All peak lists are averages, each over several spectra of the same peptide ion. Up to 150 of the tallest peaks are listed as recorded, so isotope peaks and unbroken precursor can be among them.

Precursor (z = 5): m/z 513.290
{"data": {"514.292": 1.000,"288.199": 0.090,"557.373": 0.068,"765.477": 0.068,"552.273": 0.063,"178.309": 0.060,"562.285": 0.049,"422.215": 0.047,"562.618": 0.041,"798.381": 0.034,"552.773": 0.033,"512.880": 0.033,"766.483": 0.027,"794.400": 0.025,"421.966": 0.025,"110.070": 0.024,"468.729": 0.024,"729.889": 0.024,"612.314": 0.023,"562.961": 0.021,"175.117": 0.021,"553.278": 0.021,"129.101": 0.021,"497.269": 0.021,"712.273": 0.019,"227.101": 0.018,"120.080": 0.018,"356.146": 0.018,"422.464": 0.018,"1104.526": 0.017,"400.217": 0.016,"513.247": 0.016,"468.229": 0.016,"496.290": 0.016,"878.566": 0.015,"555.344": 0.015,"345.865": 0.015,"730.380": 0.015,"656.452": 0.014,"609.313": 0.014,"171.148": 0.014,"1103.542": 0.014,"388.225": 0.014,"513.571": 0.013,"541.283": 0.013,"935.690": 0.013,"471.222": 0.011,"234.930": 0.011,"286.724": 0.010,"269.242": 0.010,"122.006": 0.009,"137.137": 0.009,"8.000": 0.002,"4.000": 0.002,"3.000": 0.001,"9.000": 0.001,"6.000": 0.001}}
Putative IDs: {"VVLKDPLLPEELLPAHWAGHTAR": "99%"}
Monoisotopic mass: 2561.4118 Da
Share of listed intensity explained: 26%
Bonds covered: 11 of 22
Source protein: Transcriptional repressor PaaX (paaX, P76086)
Species: Escherichia coli
Peaks accounted for: 110.070 immonium H, 171.148 a2, 175.117 y1, 356.146 internal PEE, 468.229 y8++, 541.283 y5, 552.273 y10++, 552.773 y10++ M+1, 553.278 y10++ M+2, 555.344 b5, 562.285 y15+++, 562.618 y15+++ M+1, 562.961 y15+++ M+2, 612.314 y6, 729.889 y13++, 730.380 y13++ M+1, 765.477 b7, 766.483 b7 M+1, 794.400 y14++, 798.381 y7, 878.566 b8, 1103.542 y10

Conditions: Organism(s): Escherichia coli. Fragmentation = HCD.